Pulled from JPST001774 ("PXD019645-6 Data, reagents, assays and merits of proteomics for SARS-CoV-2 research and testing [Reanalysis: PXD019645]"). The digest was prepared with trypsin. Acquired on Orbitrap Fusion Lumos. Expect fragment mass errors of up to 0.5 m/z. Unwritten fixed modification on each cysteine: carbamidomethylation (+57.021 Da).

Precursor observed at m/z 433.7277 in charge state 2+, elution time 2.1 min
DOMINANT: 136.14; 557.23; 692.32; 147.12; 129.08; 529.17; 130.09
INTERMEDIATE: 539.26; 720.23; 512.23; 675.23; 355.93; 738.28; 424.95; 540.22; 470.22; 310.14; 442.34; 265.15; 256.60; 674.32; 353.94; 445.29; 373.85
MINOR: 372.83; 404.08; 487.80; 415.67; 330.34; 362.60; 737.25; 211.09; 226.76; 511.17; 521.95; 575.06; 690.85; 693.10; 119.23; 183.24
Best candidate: RAAGGGSYK - 0.98
Calculated mass: 865.4406 Da; Precursor mass error: +0.3 ppm; Precursor neutral mass: 865.441 Da; Order not shown by the fragments: A2-G4
What each peak is: 147.12: y1; 310.14: y2; 511.17: y5; 256.60: y5(2+); 355.93: y8(2+); 470.22: b6; 557.23: b7; 720.23: b8; 211.09: b2-NH3; 539.26: b7-H2O; 129.08: a1; 692.32: a8 or y8-H2O; 424.95: precursor-H2O(2+); 136.14: imm. Y